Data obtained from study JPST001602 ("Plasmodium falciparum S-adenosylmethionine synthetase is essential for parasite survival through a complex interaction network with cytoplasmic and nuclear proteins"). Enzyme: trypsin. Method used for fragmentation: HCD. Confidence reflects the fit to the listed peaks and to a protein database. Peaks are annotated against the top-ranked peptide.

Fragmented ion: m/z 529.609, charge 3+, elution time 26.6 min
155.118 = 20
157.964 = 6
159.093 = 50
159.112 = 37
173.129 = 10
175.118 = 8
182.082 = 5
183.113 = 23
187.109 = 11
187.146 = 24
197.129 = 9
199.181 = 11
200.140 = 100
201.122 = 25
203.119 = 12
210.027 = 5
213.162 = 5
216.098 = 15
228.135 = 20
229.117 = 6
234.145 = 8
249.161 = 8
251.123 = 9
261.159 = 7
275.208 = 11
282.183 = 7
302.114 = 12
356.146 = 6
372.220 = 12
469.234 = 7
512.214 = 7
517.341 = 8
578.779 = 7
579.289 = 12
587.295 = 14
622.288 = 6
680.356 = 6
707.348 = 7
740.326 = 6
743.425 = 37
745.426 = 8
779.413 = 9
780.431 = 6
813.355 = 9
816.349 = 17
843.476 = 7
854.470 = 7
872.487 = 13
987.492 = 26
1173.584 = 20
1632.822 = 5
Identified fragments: y2 275.208 | y4 517.341 | y6 743.425 | y6^2 372.220 | y7 872.487 | y8 987.492 | y9 1173.584 | y9^2 587.295 | y11^2 680.356 | b2 228.135 | y7-H2O 854.470 | y9-NH3^2 578.779 | a2 200.140 | internal-SV-CO 159.112 | internal-IS-CO 173.129 | internal-IS-H2O 183.113 | internal-SV 187.109 | internal-IS 201.122 | internal-WD 302.114 | internal-EPE 356.146 | internal-PEEI 469.234 | immonium W 159.093
Shortlist: {"NISVWDEPEEIKK": "99%"}
Modifications: none
Molecular formula: C71H111N17O24
Theoretical neutral mass: 1585.7988 Da
Backbone bonds with an ion: 7 of 12
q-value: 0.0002
Order not fixed by the main ion series: N1-I2, S3-V4, P8-E9, E10-I11